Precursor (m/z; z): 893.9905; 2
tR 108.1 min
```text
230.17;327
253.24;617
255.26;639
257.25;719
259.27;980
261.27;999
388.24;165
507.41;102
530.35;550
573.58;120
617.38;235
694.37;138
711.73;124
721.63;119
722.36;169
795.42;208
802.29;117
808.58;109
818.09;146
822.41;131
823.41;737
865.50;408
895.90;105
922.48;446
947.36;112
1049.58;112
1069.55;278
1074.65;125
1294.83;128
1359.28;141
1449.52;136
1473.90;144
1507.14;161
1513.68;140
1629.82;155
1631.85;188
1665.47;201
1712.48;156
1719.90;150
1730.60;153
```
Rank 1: (tmt)-GTYGNTVFTSPGK(tmt), firm
PTMs: a TMT 6/10/11-plex tag on the N-terminus and a TMT 6/10/11-plex tag on K13 | Chemical formula: C75[13C]8H129N17[15N]2O24 | Precursor error: -0.1 ppm | Bonds covered: 7 of 12 | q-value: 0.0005 | Neutral mass: 1785.966 Da | Stretches of unproven order: G1-T2, Y3-N5, P11-K13
Assigned peaks:
y3 530.35
y4 617.38
y6 865.50
b2 388.24
b5 722.36
b6 823.41
b7 922.48
b8 1069.55
a5 694.37
a6 795.42
cleaved tag 230.17

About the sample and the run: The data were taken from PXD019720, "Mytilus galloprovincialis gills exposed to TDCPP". Species: Mytilus galloprovincialis. Enzymatic digestion was performed using trypsin. Run on LTQ Orbitrap Elite.